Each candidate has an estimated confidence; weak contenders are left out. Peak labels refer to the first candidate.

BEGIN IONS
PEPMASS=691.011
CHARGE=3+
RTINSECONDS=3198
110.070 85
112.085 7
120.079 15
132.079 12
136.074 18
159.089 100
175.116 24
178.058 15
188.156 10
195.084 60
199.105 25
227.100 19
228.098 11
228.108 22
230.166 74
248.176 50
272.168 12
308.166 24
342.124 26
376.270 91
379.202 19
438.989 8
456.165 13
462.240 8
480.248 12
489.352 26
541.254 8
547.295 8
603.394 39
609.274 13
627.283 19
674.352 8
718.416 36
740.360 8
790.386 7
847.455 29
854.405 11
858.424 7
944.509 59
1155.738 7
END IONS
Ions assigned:
| m/z | ion |
|---|---|
| 376.270 | y1 |
| 489.352 | y2 |
| 603.394 | y3 |
| 718.416 | y4 |
| 847.455 | y5 |
| 944.509 | y6 |
| 195.084 | b2 |
| 308.166 | b3 |
| 379.202 | b4 |
| 480.248 | b5 |
| 627.283 | b6 |
| 740.360 | b7 |
| 854.405 | b8 |
| 462.240 | b5-H2O |
| 609.274 | b6-H2O |
| 199.105 | PE-CO internal |
| 227.100 | PE internal |
| 342.124 | PED internal |
| 456.165 | PEDN internal |
| 110.070 | H immonium |
| 159.089 | W immonium |
| 230.166 | intact tag |
ID: GHIATM(+15.99)LNSWPEDNIK(+229.16) - 99%
PTMs: oxidation on M6 and a TMT 6/10/11-plex tag on K16 | Formula: C88[13C]4H144N23[15N]O28S | Matched intensity: 76% | Protein's organism: Mus musculus | Measured neutral mass: 2070.011 Da | Residues the ladder does not order: G1-H2, S9-W10

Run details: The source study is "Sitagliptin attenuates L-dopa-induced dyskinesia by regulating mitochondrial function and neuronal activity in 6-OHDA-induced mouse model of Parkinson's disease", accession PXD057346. In terms of species, the sample is from Mus musculus. Experimental condition: run type: fraction series; material: striatum; mixed conditions: vehicle + L-dopa and sitagliptin + L-dopa; fraction: fraction 09. Protein digestion was performed with trypsin. Which instrument and fragmentation? Orbitrap Exploris 240 and HCD.